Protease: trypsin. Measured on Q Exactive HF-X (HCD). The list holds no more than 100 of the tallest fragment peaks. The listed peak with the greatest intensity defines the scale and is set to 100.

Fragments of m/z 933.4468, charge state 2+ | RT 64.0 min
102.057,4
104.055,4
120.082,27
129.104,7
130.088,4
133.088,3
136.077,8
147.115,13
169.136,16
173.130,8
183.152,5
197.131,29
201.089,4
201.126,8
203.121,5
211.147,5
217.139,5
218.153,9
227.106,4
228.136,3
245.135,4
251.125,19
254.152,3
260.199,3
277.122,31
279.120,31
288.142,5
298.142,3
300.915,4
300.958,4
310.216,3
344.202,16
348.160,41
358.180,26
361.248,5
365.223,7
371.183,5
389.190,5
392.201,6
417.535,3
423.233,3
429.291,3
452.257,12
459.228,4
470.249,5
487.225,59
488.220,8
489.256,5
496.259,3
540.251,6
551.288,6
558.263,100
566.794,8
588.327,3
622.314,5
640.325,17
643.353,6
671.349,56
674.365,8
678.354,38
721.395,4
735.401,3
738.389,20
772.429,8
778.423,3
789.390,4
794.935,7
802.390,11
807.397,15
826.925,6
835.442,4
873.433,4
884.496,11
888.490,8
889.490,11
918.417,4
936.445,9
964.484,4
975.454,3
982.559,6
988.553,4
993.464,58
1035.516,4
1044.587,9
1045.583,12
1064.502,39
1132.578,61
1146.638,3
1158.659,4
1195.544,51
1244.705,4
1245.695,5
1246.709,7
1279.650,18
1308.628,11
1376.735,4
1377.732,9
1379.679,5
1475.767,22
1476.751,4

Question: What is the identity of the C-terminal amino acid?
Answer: Lysine [K].

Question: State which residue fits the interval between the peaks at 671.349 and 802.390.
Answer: The difference is 131.041, which corresponds to methionine (M), residue mass 131.040.

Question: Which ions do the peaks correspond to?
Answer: immonium E at 102.057, immonium M at 104.055, immonium F at 120.082, y(1)-H2O at 129.104, y(1)-NH3 at 130.088, y(1) at 147.115, EA internal at 201.089, y(2)-NH3 at 201.126, IM-CO internal at 217.139, y(2) at 218.153, EP internal at 227.106, IM internal at 245.135, FE internal at 277.122, FEA internal at 348.160, b(3) at 358.180, y(3) at 365.223, y(4) at 452.257, a(4) at 459.228, b(4) at 487.225, b(5)-H2O at 540.251, b(5) at 558.263, a(6) at 643.353, b(6) at 671.349, y(6) at 678.354, y(7)-H2O at 789.390, b(7) at 802.390, y(7) at 807.397, b(8) at 873.433, y(8) at 936.445, y(9)-H2O at 975.454, y(9) at 993.464, y(10) at 1064.502, y(11) at 1195.544, y(12) at 1308.628, y(13) at 1379.679

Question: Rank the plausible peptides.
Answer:
#1 (pyro)-QVFEAIMAGEEPESFAK	0.99

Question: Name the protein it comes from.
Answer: Aspartyl/glutamyl-tRNA(Asn/Gln) amidotransferase subunit B (gatB, A0AB35G1J9, Leuconostoc gelidum), residues 393 to 409 (other genes whose proteins hold it: 1).

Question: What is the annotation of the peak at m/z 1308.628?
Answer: Ion: y(12). m/z: 1308.628. Corresponds to the last 12 residues (IMAGEEPESFAK), charge 1+.

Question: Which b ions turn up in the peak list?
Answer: b3, b4, b5, b6, b7 and b8.

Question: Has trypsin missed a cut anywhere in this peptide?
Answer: Zero.